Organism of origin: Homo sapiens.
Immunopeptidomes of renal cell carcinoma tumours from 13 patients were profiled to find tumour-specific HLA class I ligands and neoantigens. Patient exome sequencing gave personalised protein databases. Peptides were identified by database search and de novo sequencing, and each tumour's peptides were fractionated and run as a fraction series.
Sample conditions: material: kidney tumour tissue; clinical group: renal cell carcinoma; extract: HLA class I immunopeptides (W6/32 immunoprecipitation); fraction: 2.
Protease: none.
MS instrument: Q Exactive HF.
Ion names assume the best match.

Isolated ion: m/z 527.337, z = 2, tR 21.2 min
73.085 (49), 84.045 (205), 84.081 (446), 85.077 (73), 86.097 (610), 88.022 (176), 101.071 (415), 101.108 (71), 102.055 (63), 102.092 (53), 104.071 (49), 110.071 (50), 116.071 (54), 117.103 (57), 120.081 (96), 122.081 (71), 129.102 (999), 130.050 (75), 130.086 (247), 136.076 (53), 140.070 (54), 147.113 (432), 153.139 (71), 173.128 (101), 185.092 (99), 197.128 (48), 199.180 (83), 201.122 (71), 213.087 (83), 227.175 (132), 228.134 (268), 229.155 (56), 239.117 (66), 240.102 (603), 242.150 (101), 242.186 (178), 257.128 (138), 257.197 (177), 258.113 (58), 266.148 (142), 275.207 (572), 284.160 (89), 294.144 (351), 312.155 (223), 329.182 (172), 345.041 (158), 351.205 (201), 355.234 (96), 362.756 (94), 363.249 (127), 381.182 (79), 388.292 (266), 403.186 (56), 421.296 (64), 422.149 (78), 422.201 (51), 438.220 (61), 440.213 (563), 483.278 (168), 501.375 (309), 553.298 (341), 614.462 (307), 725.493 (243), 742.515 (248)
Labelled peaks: 84.045 (a1); 84.081 (Imm-K-NH3); 86.097 (Imm-L/I); 101.071 (Imm-Q); 101.108 (Imm-K); 129.102 (y1-H2O); 130.086 (y1-NH3); 147.113 (y1); 173.128 (TV-CO internal); 185.092 (a2); 199.180 (LL-CO internal); 201.122 (TV internal); 213.087 (b2); 227.175 (LL internal); 228.134 (VQ internal); 242.150 (QL internal); 242.186 (IK internal); 257.197 (y2-H2O); 275.207 (y2); 284.160 (a3); 294.144 (b3-H2O); 312.155 (b3); 329.182 (TVQ internal); 355.234 (QLL internal); 363.249 (y6-NH3²⁺); 388.292 (y3); 421.296 (y7²⁺); 422.201 (b4-H2O); 440.213 (b4); 501.375 (y4); 553.298 (b5); 614.462 (y5); 725.493 (y6-NH3); 742.515 (y6)
Candidate peptides:
1. [-17.0265]-QTVQLLIKK (confidence 0.99)
PTMs: cyclisation to pyroglutamate on the N-terminus
Matched intensity: 74%
Cleavages seen: 7 of 8
Source protein: Spectrin beta chain, non-erythrocytic 1 (SPTBN1, Q01082)
Protein positions: 1518-1526
Organism: Homo sapiens
Order not fixed by the main ion series: Q1-T2